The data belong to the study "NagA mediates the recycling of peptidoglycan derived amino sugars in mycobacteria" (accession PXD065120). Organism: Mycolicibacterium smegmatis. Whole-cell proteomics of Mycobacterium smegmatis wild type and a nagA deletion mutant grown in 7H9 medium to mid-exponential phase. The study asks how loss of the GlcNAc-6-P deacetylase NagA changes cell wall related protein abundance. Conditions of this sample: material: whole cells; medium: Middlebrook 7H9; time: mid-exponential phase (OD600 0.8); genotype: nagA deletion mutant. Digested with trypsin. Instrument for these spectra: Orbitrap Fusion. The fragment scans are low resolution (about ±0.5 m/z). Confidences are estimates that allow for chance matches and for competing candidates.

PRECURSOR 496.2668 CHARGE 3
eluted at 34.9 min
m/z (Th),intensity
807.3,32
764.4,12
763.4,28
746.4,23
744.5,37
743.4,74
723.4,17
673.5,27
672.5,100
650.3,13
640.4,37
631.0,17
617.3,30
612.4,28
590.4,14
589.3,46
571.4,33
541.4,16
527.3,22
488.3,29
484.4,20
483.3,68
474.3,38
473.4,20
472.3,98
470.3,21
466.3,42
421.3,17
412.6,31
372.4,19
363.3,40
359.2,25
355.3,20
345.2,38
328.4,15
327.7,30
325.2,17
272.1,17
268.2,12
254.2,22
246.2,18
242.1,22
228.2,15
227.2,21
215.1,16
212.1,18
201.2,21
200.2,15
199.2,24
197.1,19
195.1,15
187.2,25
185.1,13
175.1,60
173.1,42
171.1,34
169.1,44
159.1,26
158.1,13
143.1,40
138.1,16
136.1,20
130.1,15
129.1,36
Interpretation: LREAGLTEEELAR
Confidence: very strong
PTMs: none
Formula: C62H107N19O23
Matched intensity: 16%
Backbone bonds with an ion: 9 of 12
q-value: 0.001
Assignments: y1 (175.1), a2 (242.1), y2 (246.2), y3 (359.2), b4 (470.3), y4 (488.3), b5 (527.3), y5 (617.3), b6 (640.4), y6 (746.4)